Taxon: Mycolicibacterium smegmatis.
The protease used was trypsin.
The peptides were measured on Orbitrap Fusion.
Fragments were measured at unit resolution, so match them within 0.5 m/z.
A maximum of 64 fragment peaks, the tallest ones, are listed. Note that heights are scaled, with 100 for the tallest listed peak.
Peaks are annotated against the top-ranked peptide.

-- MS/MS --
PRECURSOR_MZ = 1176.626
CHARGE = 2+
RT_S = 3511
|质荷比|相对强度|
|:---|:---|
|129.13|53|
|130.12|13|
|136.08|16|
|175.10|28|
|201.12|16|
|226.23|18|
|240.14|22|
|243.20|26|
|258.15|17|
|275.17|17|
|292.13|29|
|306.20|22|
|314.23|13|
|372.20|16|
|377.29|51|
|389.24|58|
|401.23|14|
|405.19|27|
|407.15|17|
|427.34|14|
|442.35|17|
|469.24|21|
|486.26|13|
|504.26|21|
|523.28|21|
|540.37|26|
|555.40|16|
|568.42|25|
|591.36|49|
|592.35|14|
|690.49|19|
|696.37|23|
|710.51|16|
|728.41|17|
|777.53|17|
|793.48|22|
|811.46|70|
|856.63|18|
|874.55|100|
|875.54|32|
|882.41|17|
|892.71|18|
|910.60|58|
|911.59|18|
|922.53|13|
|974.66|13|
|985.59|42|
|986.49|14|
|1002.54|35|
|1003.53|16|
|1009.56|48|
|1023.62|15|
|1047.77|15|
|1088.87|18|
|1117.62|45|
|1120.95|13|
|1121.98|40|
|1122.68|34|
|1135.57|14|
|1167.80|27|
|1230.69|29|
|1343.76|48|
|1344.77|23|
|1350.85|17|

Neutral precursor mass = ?
It is 2351.237 Da, since (m/z − 1.00728) × 2 gives that value.

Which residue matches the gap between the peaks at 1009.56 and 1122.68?
The residue mass of leucine or isoleucine (L/I) is 113.08, which matches the gap of 113.12.

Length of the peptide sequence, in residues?
21 residues in total.

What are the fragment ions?
129.13  y(1)-H2O
136.08  imm(Y)
201.12  b(2)
240.14  b(3)-H2O
258.15  b(3)
275.17  y(2)
372.20  y(3)-NH3
377.29  a(4)
389.24  y(3)
405.19  b(4)
504.26  y(4)
540.37  a(5)
568.42  b(5)
591.36  y(5)
592.35  y(5) 13C
690.49  y(6)
696.37  b(6)
777.53  y(7)
793.48  b(7)-H2O
811.46  b(7)
874.55  y(8)
875.54  y(8) 13C
910.60  b(8)
911.59  b(8) 13C
974.66  y(17)++
985.59  y(9)-NH3
986.49  y(9)-NH3 13C
1002.54  y(9)
1003.53  y(9) 13C
1009.56  b(9)
1117.62  y(10)
1122.68  b(10)
1167.80  prec-H2O++
1230.69  y(11)
1343.76  y(12)
1344.77  y(12) 13C
1350.85  b(12)

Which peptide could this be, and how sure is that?
1. VTGFYKDVVLLDQPSVSDNKK: very strong

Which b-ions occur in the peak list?
b2, b3, b4, b5, b6, b7, b8, b9, b10 and b12.

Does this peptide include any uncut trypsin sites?
n = 2; after K6 and K20.

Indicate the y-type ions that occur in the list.
y2, y3, y4, y5, y6, y7, y8, y9, y10, y11, y12 and y17.

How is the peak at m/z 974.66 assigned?
The ion at m/z 974.66 is y(17)++, corresponding to the last 17 residues (YKDVVLLDQPSVSDNKK), charge 2+.